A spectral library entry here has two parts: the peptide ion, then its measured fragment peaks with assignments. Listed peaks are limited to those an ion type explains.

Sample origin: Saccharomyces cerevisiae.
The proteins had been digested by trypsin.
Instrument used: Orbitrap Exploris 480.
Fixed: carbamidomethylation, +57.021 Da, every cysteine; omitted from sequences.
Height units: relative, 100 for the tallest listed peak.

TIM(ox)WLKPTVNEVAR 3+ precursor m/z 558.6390
129.113 3 Imm-R
159.093 3 Imm-W
175.119 7 y1+
187.144 79 a2+
215.139 13 b2+
242.186 5 int LK
246.156 4 y2+
306.128 11 int M(ox)W-CO
334.121 18 int M(ox)W
345.225 7 y3+
362.174 5 b3+
443.246 10 y8++
447.206 15 int IM(ox)W
474.270 6 y4+
507.287 12 y9++
588.310 19 y5+
656.876 4 y11++
687.380 8 y6+
698.396 8 y12-CH4SO++
730.388 20 y12++
788.427 6 y7+
867.471 4 y8-H2O+
885.478 100 y8+
1013.574 18 y9+
1126.656 8 y10+
ID confidence: 0.99

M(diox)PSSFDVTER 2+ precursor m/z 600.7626
120.081 21 Imm-F
173.128 39 int VT-CO
175.119 47 y1+
201.123 13 int VT
233.095 54 a2+
261.090 42 b2+
330.112 11 b3-H2O+
348.124 15 b3+
405.211 18 y3+
504.277 34 y4+
519.248 24 y9++
619.305 45 y5+
766.377 56 y6+
853.406 97 y7+
940.438 100 y8+
ID confidence: 0.90

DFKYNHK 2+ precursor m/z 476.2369
101.108 4 Imm-K
110.071 20 Imm-H
120.081 27 Imm-F
129.102 100 y1-H2O+
130.087 15 y1-NH3+
136.076 4 Imm-Y
147.113 17 y1+
235.108 54 a2+
252.110 6 int NH
263.104 3 b2+
266.162 9 y2-H2O+
276.172 6 int FK
284.172 14 y2+
336.676 8 y5-NH3++
345.191 12 y5++
381.189 6 y3-NH3+
398.215 9 y3+
415.171 12 int YNH
418.725 24 y6++
467.234 5 p-H2O++
467.725 5 p-NH3++
543.268 15 y4-H2O+
544.252 15 y4-NH3+
554.259 4 b4+
561.278 44 y4+
668.304 4 b5+
672.349 9 y5-NH3+
689.373 31 y5+
805.366 4 b6+
ID confidence: 0.99

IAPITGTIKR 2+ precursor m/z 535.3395
141.103 5 int AP-CO
157.134 18 a2+
158.093 5 y1-NH3+
169.097 4 int AP
175.119 18 y1+
183.149 49 int PI-CO
185.129 11 b2+
211.144 21 int PI
242.187 4 int IK
312.192 5 int PIT
338.211 7 y6++
394.751 7 y7++
434.273 16 y8-H2O++
443.280 94 y8++
478.798 10 y9++
517.346 4 y4+
574.366 20 y5+
658.385 4 y6-NH3+
675.414 100 y6+
788.500 30 y7+
885.554 50 y8+
956.584 7 y9+
ID confidence: 0.99